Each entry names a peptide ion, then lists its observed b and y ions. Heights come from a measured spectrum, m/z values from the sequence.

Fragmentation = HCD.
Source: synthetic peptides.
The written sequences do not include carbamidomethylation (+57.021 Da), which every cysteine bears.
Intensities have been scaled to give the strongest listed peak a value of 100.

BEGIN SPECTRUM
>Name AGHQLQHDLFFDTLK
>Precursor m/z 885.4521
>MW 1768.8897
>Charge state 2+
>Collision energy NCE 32
[1623.791,4][b14]  [1510.707,7][b13]  [1504.779,11][y12]  [1409.660,24][b12]  [1376.721,44][y11]  [1294.633,13][b11]  [1263.637,27][y10]  [1147.564,27][b10]  [1135.578,51][y9]  [1000.496,29][b9]
[998.519,27][y8]  [887.412,36][b8]  [883.492,27][y7]  [849.934,11][y14^2+]  [821.423,44][y13^2+]  [812.399,11][b14^2+]  [772.385,20][b7]  [770.408,27][y6]  [755.857,29][b13^2+]  [752.893,7][y12^2+]
[705.333,53][b12^2+]  [647.820,13][b11^2+]  [635.326,36][b6]  [623.340,31][y5]  [574.286,44][b10^2+]  [568.293,2][y9^2+]  [507.267,56][b5]  [500.752,38][b9^2+]  [476.271,29][y4]  [444.210,24][b8^2+]
[394.183,84][b4]  [361.245,47][y3]  [266.125,100][b3]  [260.197,29][y2]  [147.113,38][y1]
END SPECTRUM

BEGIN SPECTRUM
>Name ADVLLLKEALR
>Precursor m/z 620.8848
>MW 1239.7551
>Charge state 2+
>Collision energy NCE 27
[1066.651,4][b10]  [1054.698,3][y9]  [955.630,23][y8]  [953.567,3][b9]  [882.529,6][b8]  [842.546,62][y7]  [729.462,85][y6]  [625.392,16][b6]  [616.378,71][y5]  [585.366,11][y10^2+]
[527.853,100][y9^2+]  [512.308,38][b5]  [488.283,33][y4]  [478.319,43][y8^2+]  [421.777,15][y7^2+]  [399.224,46][b4]  [365.235,2][y6^2+]  [359.240,14][y3]  [288.203,4][y2]  [286.140,57][b3]
[187.071,4][b2]  [175.119,13][y1]
END SPECTRUM

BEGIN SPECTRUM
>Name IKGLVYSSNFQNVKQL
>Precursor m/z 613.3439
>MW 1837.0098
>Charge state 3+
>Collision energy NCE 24
[1450.769,8][b13]  [1351.700,3][b12]  [1237.658,7][b11]  [1164.601,6][y10]  [1109.599,19][b10]  [1077.569,5][y9]  [990.537,8][y8]  [962.531,55][b9]  [876.494,26][y7]  [862.970,7][y15^2+]
[853.965,73][b15^2+]  [848.488,20][b8]  [798.923,7][y14^2+]  [789.936,36][b14^2+]  [761.456,20][b7]  [729.425,57][y6]  [725.888,32][b13^2+]  [713.870,5][y12^2+]  [676.354,29][b12^2+]  [674.424,43][b6]
[664.336,13][y11^2+]  [619.332,18][b11^2+]  [601.367,100][y5]  [582.804,9][y10^2+]  [555.303,30][b10^2+]  [539.288,5][y9^2+]  [511.360,59][b5]  [495.772,7][y8^2+]  [487.324,29][y4]  [481.769,17][b9^2+]
[438.751,27][y7^2+]  [424.747,2][b8^2+]  [412.292,14][b4]  [388.255,100][y3]  [381.231,7][b7^2+]  [365.216,11][y6^2+]  [337.715,4][b6^2+]  [301.187,2][y5^2+]  [299.208,5][b3]  [260.160,47][y2]
[242.186,23][b2]  [132.102,47][y1]
END SPECTRUM

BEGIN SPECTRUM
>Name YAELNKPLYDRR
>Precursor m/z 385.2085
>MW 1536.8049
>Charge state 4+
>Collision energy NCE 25
[819.447,1][y6]  [652.359,9][y10^2+]  [609.310,1][y4]  [587.838,45][y9^2+]  [531.296,37][y8^2+]  [477.234,1][b4]  [474.275,13][y7^2+]  [458.921,100][y11^3+]  [455.238,2][b11^3+]  [446.247,4][y3]
[435.242,28][y10^3+]  [410.227,68][y6^2+]  [392.228,22][y9^3+]  [364.150,5][b3]  [361.701,6][y5^2+]  [354.533,6][y8^3+]  [331.220,10][y2]  [316.519,2][y7^3+]  [305.159,2][y4^2+]  [273.821,8][y6^3+]
[235.108,17][b2]  [223.627,3][y3^2+]  [175.119,22][y1]  [166.114,13][y2^2+]
END SPECTRUM

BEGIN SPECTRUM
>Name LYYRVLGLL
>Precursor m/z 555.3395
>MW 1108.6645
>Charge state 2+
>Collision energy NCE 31
[996.588,29][y8]  [978.577,67][b8]  [865.493,96][b7]  [833.524,100][y7]  [808.472,29][b6]  [695.388,13][b5]  [670.461,10][y6]  [596.319,8][b4]  [433.250,6][b7^2+]  [348.197,2][b5^2+]
[302.207,4][y3]  [277.155,15][b2]  [245.186,14][y2]  [132.102,58][y1]
END SPECTRUM

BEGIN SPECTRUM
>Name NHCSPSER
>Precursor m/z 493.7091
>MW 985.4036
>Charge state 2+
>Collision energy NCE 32
[735.309,100][y6]  [575.278,49][y5]  [499.172,2][b4]  [488.246,20][y4]  [436.688,39][y7^2+]  [412.140,8][b3]  [304.162,4][y2]  [252.109,54][b2]  [175.119,24][y1]
END SPECTRUM

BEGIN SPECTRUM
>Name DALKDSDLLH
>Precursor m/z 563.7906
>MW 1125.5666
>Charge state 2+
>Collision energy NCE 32
[971.504,6][b9]  [940.510,3][y8]  [858.420,8][b8]  [827.426,22][y7]  [745.336,11][b7]  [699.331,29][y6]  [630.309,3][b6]  [584.304,8][y5]  [543.277,7][b5]  [506.277,7][y9^2+]
[497.272,3][y4]  [470.759,9][y8^2+]  [428.250,1][b4]  [414.217,14][y7^2+]  [382.245,7][y3]  [300.155,4][b3]  [269.161,12][y2]  [187.071,14][b2]  [156.077,100][y1]
END SPECTRUM

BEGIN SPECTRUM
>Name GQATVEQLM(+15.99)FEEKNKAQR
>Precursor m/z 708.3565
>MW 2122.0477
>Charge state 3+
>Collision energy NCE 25
[969.491,100][y16^2+]  [933.973,68][y15^2+]  [883.449,44][y14^2+]  [875.427,1][b15^2+]  [833.914,67][y13^2+]  [769.393,15][y12^2+]  [705.364,10][y11^2+]  [648.822,6][y10^2+]  [616.353,1][y5]  [586.283,1][b6]
[575.304,2][y9^2+]  [457.241,4][b5]  [437.249,2][y7^2+]  [374.215,2][y3]  [358.172,10][b4]  [257.124,27][b3]  [186.087,70][b2]  [175.119,1][y1]
END SPECTRUM

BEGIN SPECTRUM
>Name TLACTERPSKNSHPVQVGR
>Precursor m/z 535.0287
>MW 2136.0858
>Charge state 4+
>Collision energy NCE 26
[741.860,2][b13^2+]  [679.353,6][y18^3+]  [655.389,5][y6]  [641.659,100][y17^3+]  [635.992,2][b17^3+]  [617.980,11][y16^3+]  [564.636,4][y15^3+]  [508.745,2][b9^2+]  [459.267,1][y4]  [328.198,3][y6^2+]
[286.176,2][b3]  [215.139,11][b2]
END SPECTRUM

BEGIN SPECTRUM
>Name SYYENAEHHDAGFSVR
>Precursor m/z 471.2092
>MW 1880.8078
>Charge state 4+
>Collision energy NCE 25
[1794.783,1][y15]  [888.432,3][y8]  [816.363,3][y14^2+]  [751.373,5][y7]  [734.832,27][y13^2+]  [687.771,6][b12^2+]  [670.311,52][y12^2+]  [657.251,1][b5]  [636.346,5][y6]  [623.742,2][b10^2+]
[613.289,12][y11^2+]  [598.933,9][y15^3+]  [577.771,6][y10^2+]  [565.309,12][y5]  [544.578,100][y14^3+]  [513.249,13][y9^2+]  [508.288,3][y4]  [490.224,4][y13^3+]  [444.720,4][y8^2+]  [361.219,15][y3]
[274.187,3][y2]  [254.648,1][y4^2+]  [251.103,16][b2]  [175.119,4][y1]
END SPECTRUM

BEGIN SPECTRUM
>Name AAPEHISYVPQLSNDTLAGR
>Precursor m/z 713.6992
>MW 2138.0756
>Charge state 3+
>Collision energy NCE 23
[1193.595,5][b11]  [1171.607,12][y11]  [1074.554,4][y10]  [999.008,1][y18^2+]  [968.484,63][b9]  [950.482,1][y17^2+]  [946.495,19][y9]  [869.415,12][b8]  [833.411,32][y8]  [746.379,11][y7]
[706.352,3][b7]  [697.359,3][b13^2+]  [653.843,7][b12^2+]  [635.841,4][y12^2+]  [632.336,5][y6]  [619.320,5][b6]  [597.301,9][b11^2+]  [586.307,100][y11^2+]  [533.272,3][b10^2+]  [517.309,5][y5]
[484.745,3][b9^2+]  [473.751,3][y9^2+]  [435.211,1][b8^2+]  [416.262,3][y4]  [303.178,4][y3]  [232.140,3][y2]
END SPECTRUM